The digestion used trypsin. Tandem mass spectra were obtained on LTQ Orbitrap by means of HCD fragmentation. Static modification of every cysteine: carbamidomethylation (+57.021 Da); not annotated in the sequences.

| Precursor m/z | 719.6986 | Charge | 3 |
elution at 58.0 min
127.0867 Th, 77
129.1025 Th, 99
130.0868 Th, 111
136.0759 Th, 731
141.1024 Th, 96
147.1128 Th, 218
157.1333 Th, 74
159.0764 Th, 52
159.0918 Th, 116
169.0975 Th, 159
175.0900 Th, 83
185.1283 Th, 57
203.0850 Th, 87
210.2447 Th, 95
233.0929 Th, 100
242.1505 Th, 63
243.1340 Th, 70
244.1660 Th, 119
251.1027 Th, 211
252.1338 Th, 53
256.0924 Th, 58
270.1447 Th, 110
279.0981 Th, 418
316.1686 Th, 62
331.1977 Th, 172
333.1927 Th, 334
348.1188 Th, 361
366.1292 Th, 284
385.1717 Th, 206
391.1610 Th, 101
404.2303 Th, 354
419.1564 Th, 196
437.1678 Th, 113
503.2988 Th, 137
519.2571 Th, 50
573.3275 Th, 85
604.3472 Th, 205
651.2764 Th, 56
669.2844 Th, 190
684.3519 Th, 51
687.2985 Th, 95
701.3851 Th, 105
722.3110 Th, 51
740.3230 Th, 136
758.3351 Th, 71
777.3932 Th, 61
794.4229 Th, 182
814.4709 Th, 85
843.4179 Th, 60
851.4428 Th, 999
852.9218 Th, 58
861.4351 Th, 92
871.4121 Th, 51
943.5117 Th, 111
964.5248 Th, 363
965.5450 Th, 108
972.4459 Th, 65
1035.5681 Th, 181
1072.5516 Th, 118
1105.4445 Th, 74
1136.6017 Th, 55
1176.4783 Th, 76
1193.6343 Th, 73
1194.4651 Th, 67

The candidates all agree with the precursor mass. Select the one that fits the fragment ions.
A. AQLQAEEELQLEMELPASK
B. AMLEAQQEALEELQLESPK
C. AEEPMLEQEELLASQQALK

Answer: B
b and y ions that find a matching peak: 1 for A, 11 for B and 1 for C.

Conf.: 99%
Peaks accounted for: 147.1128 is y1, 331.1977 is y3, 244.1660 is y2, 1072.5516 is y9, 943.5117 is y8, 130.0868 is y1-NH3, 701.3851 is y6, 129.1025 is y1-H2O, 203.0850 is b2, 573.3275 is y5, 814.4709 is y7, 175.0900 is a2, 972.4459 is b9, 316.1686 is b3, 684.3519 is y6-NH3